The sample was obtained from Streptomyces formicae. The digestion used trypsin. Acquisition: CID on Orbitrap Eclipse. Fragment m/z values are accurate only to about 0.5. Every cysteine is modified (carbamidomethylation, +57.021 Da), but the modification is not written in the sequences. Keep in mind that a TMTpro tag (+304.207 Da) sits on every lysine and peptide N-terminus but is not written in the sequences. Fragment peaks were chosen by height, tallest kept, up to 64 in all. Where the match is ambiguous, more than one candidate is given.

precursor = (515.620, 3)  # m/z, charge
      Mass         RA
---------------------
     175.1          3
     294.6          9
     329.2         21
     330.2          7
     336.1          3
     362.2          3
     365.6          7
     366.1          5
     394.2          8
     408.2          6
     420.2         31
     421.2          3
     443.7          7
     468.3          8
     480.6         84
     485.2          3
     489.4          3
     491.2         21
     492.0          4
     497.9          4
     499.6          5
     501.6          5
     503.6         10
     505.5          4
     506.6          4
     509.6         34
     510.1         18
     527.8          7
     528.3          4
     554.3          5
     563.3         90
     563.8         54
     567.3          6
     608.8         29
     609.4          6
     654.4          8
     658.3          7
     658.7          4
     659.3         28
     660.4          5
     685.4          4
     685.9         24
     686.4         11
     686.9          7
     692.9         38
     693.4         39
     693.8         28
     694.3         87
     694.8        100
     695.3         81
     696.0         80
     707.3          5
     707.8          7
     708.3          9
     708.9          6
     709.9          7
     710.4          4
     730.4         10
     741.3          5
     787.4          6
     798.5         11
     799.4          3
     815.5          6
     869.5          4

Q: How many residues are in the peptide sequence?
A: 13 residues.

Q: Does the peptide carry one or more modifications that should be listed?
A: No modification to report.

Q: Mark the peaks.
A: y1 175.1; y3 329.2; y4 485.2; y8 815.5; y8^2 408.2; y9^2 443.7; y11^2 527.8; y12^2 563.3; b1 420.2; b2 491.2; b3^2 294.6; b4 659.3; b5 730.4; b6 787.4; b6^2 394.2; b10^2 608.8; b12^2 685.9; y4-NH3 468.3; y5-NH3 567.3; y6-NH3 654.4; y9-NH3 869.5; p-H2O^3 509.6; b1 isotope 421.2; b4 isotope 660.4

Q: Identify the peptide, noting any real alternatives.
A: {"DAPAAGSSVRPGR": "near certain"}

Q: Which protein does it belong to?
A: Putative cobalt transporter CbtA (KY5_8053, A0A291QMX1), residues 250 to 262.